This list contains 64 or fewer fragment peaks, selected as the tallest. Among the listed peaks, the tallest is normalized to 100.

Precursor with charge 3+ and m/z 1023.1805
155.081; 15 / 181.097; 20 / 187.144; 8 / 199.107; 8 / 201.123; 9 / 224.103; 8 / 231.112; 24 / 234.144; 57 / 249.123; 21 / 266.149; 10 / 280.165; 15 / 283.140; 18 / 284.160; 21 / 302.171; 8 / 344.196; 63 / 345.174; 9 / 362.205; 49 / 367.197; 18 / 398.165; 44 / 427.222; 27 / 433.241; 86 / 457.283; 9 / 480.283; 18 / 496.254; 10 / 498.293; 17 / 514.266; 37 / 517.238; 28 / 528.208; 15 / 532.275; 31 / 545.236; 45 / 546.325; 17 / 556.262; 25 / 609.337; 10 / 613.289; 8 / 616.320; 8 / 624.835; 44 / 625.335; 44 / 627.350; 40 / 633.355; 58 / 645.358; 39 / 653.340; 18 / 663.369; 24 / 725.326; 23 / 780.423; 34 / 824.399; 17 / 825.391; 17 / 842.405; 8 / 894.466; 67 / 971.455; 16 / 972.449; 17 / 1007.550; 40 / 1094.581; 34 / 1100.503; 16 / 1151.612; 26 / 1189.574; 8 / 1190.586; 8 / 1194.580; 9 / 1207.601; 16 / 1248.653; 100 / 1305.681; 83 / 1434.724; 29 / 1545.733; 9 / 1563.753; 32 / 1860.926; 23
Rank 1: FTLSTLPANDFPTVEEGPGSLNFSIAQSK
Confidence: 0.99
Not ruled out: none found
PTMs: none; Chemical formula: C138H211N33O46; Calculated mass: 3066.5186 Da; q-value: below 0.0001; Protein's organism: Pseudomonas aeruginosa; Stretches of unproven order: F1-T2, S4-L6, P7-F11, P12-V14, A26-Q27, S28-K29
Ion assignments: GP internal at 155.081, PT-H2O internal at 181.097, PT internal at 199.107, LS internal at 201.123, b2-H2O at 231.112, y2 at 234.144, b2 at 249.123, PAN internal at 283.140, TLS-H2O internal at 284.160, TLS internal at 302.171, b3-H2O at 344.196, y3-NH3 at 345.174, b3 at 362.205, PAND internal at 398.165, y4 at 433.241, b5-H2O at 532.275, PANDF internal at 545.236, y5 at 546.325, PTVEE internal at 556.262, y6-NH3 at 616.320, y12++ at 624.835, y12++ isotope at 625.335, y6 at 633.355, b6-H2O at 645.358, y13++ at 653.340, b6 at 663.369, y7 at 780.423, y8 at 894.466, y9 at 1007.550, y10 at 1094.581, y11 at 1151.612, b11-H2O at 1189.574, b11-NH3 at 1190.586, y23-NH3++ at 1194.580, b11 at 1207.601, y12 at 1248.653, y13 at 1305.681, y14 at 1434.724, y15-H2O at 1545.733, y15 at 1563.753, y18 at 1860.926

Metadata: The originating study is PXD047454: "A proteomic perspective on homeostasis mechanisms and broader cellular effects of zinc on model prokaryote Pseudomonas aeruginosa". Organism: Pseudomonas aeruginosa PAO1. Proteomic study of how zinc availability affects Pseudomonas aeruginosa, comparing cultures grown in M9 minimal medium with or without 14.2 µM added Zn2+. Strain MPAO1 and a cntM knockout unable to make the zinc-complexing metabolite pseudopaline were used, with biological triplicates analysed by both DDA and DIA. Cell pellets lysed in HEPES/SDS, benzonase, DTT/iodoacetamide, magnetic bead (SP3-like) clean-up, trypsin digestion; C18 nanoLC 240-min gradient on Q Exactive, DDA top10 and DIA 24 m/z windows. Sample conditions: material: cells; medium: M9 minimal medium; time: 16 h (mid-log phase). The digest was prepared with trypsin. Mass spectrometer: Q Exactive.